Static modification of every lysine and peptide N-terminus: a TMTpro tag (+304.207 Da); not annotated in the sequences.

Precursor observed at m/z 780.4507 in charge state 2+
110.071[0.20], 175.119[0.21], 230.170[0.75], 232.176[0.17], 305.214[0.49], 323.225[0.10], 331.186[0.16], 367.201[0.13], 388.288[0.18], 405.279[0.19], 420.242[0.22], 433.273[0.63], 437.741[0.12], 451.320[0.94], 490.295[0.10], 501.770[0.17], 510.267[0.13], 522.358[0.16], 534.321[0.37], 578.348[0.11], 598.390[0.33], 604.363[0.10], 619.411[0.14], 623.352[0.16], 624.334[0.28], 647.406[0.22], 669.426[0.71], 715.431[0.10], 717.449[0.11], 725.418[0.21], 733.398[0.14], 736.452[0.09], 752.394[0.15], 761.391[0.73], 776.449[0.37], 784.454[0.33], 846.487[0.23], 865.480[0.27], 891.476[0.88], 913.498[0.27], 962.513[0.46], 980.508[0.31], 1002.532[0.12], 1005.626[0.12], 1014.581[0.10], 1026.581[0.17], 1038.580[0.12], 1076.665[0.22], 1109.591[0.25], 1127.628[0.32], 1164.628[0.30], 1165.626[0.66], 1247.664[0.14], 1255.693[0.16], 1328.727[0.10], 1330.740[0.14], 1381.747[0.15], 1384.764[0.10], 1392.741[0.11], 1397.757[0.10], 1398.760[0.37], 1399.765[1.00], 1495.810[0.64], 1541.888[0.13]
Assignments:
305.214  cleaved tag
405.279  a1
433.273  b1
451.320  y1
534.321  b2
598.390  y2
619.411  a3
647.406  b3
669.426  y3
776.449  b4
784.454  y4
891.476  b5
913.498  y5
962.513  b6
1026.581  y6
1109.591  b7
1127.628  y7
Assignment: QTLEDAFK [confident, 99%]
PTMs: only the fixed ones | Molecular formula: C58[13C]14H116N12[15N]4O21 | Theoretical neutral mass: 1558.8852 Da | Share of listed intensity explained: 40% | Bonds covered: 7 of 7 | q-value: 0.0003 | Precursor neutral mass: 1558.887 Da | Residues whose order the peaks leave open: none

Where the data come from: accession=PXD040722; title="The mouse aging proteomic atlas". Organism(s): Mus musculus. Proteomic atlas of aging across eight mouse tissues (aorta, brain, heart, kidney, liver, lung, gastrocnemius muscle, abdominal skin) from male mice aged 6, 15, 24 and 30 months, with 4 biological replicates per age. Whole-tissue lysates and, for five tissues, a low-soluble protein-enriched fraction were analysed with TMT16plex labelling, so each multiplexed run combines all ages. Experimental condition: strain: C57BL/6J; genotype: wild type; mixed in run: ages 6, 15, 24 and 30 months. Proteins were digested with trypsin. Analysis was carried out on Orbitrap Fusion Lumos.